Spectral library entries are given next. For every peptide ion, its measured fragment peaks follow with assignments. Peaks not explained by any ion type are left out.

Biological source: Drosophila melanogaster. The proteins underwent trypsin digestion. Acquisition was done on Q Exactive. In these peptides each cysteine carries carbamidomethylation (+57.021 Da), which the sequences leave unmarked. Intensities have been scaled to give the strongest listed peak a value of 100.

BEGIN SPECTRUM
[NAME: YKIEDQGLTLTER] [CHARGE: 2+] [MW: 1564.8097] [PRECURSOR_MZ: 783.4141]
Product m/z Abundance   Ion
-----------------------------------
136.076     5           immonium Y
175.119     8           y1
215.137     1           int. LT
243.134     1           int. IE
275.139     4           b2-NH3
292.166     26          b2
387.237     3           b3-H2O
405.250     14          b3
518.290     1           y4
534.288     1           b4
619.338     8           y5
649.318     8           b5
789.443     17          y7
900.473     3           y8-NH3
917.503     28          y8
1032.530    23          y9
1161.570    42          y10
1274.655    34          y11
1402.743    23          y12
1565.814    100         precursor
END SPECTRUM
Conf.: very strong

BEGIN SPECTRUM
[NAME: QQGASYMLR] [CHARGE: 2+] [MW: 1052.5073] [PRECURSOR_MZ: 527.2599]
Product m/z Abundance   Ion
-----------------------------------
101.070     17          a1
104.053     4           immonium M
129.066     22          int. GA
136.076     13          immonium Y
175.119     38          y1
239.114     13          b2-H2O
240.096     28          b2-NH3
271.177     3           y2-NH3
288.202     4           y2
297.119     45          b3-NH3
419.242     20          y3
518.258     33          precursor-H2O++
582.305     25          y4
669.337     63          y5
797.396     100         y7
END SPECTRUM
Conf.: very strong

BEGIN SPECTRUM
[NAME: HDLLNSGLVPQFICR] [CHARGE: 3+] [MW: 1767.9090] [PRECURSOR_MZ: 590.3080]
Product m/z Abundance   Ion
-----------------------------------
101.070     6           immonium Q
110.072     5           immonium H
120.081     22          immonium F
175.119     6           y1
198.123     3           int. PQ-CO
201.123     14          int. DL-CO
226.118     4           int. PQ
229.120     2           int. DL
253.094     3           b2
331.666     3           b6-H2O++
366.180     2           b3
373.187     3           int. PQF
448.232     2           y3
595.298     16          y4
719.352     6           b7-H2O
720.343     5           b7-NH3
723.354     5           y5
737.365     16          b7
820.412     100         y6
850.443     24          b8
END SPECTRUM
Conf.: very strong